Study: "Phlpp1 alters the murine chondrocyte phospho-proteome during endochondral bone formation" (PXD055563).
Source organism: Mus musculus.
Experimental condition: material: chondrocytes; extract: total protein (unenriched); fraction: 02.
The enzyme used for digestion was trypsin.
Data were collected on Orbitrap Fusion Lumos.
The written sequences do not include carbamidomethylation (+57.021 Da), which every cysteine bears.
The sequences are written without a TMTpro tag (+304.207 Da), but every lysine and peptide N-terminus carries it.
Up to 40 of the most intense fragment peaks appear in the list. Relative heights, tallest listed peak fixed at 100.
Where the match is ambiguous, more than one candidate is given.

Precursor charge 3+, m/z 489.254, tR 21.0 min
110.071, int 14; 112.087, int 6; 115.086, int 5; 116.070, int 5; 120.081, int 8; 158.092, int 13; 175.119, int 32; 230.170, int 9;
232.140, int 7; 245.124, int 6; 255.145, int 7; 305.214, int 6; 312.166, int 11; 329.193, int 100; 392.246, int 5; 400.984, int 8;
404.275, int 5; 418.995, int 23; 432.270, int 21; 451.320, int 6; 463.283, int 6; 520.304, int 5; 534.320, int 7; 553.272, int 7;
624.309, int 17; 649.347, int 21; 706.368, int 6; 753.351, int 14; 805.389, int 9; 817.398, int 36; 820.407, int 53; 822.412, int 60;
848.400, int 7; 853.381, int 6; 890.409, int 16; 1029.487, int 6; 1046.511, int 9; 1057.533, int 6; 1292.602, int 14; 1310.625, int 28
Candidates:
* DRHEASGFSR 99%
Formula: C55[13C]7H97N19[15N]2O20; Monoisotopic mass: 1464.7394 Da; Species: Mus musculus
Ion assignments:
110.071, int 14 imm(H); 112.087, int 6 imm(R-NH3); 115.086, int 5 none; 116.070, int 5 none; 120.081, int 8 imm(F); 158.092, int 13 y1-NH3; 175.119, int 32 y1; 230.170, int 9 none;
232.140, int 7 none; 245.124, int 6 y2-NH3; 255.145, int 7 none; 305.214, int 6 whole tag; 312.166, int 11 none; 329.193, int 100 none; 392.246, int 5 a1; 400.984, int 8 none;
404.275, int 5 none; 418.995, int 23 none; 432.270, int 21 none; 451.320, int 6 none; 463.283, int 6 none; 520.304, int 5 none; 534.320, int 7 none; 553.272, int 7 y5;
624.309, int 17 y6; 649.347, int 21 none; 706.368, int 6 none; 753.351, int 14 y7; 805.389, int 9 none; 817.398, int 36 none; 820.407, int 53 none; 822.412, int 60 none;
848.400, int 7 none; 853.381, int 6 none; 890.409, int 16 y8; 1029.487, int 6 y9-NH3; 1046.511, int 9 y9; 1057.533, int 6 b7; 1292.602, int 14 none; 1310.625, int 28 none